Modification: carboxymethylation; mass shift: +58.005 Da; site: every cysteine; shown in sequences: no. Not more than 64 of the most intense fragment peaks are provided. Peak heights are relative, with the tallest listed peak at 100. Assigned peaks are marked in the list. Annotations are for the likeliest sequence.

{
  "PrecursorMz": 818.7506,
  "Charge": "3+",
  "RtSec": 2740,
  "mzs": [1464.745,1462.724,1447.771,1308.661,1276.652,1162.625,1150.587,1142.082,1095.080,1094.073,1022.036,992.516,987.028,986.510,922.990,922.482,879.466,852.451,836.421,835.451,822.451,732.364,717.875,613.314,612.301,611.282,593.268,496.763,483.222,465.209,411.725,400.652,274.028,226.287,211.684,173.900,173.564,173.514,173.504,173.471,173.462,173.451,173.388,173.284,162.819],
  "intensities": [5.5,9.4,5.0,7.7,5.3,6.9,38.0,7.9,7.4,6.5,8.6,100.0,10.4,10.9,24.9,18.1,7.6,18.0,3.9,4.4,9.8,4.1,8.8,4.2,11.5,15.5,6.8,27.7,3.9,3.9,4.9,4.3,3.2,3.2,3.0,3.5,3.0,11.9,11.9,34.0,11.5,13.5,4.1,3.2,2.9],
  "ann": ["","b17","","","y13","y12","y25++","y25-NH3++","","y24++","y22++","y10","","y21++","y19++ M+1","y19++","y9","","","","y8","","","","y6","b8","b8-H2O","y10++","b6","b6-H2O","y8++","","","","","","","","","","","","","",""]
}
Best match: GPP[Oxidation]GSAGAPGKDGLNGLP[Oxidation]GPIGP[Oxidation]P[Oxidation]GPR
Confidence: 0.20
Lower-ranked matches: GPP[Oxidation]GSAGAPGKDGLNGLP[Oxidation]GPIGPP[Oxidation]GP[Oxidation]R - 0.20
These differ only in where the modification sits.
Neutral mass: 2453.230 Da

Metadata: The sample was obtained from Sus scrofa. The protease used was trypsin. Instrument of acquisition: Orbitrap Fusion.